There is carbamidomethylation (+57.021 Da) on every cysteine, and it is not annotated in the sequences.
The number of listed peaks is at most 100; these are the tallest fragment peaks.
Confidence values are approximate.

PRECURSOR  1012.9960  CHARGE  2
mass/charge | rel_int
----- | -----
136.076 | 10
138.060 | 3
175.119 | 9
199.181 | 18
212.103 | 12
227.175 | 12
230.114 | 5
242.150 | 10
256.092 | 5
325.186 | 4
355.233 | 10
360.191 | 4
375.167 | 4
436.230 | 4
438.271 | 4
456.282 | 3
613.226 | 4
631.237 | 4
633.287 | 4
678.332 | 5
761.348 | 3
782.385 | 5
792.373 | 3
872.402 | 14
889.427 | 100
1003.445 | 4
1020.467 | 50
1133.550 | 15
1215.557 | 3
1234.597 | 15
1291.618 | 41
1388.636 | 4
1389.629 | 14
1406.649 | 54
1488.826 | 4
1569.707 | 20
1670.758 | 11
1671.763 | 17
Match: ILQTYN[+0.9840]GTIMPNGGQNFR 99%
PTMs: deamidation on N6; Formula: C88H137N25O28S; Calculated mass: 2023.9786 Da; Error: -0.5 ppm; Backbone bonds with an ion: 13 of 17; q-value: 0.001; Observed mass: 2023.977 Da
Peak labels: 175.119 y1 | 436.230 y3 | 678.332 y6 | 792.373 y7 | 889.427 y8 | 1020.467 y9 | 1133.550 y10 | 1234.597 y11 | 1291.618 y12 | 1406.649 y13 | 1569.707 y14 | 1670.758 y15 | 227.175 b2 | 355.233 b3 | 456.282 b4 | 872.402 y8-NH3 | 1003.445 y9-NH3 | 1388.636 y13-H2O | 1389.629 y13-NH3 | 438.271 b4-H2O | 199.181 a2 | 212.103 internal-PN | 230.114 internal-QT | 242.150 internal-LQ | 136.076 immonium Y | 1671.763 y15 isotope

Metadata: Sample source (organism): Cajanus cajan. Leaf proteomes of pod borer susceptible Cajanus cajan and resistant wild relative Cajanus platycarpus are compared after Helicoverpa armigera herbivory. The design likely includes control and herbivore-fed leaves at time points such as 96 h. The sample: material: leaf. The proteins had been digested by trypsin. The peptides were measured on Q Exactive HF.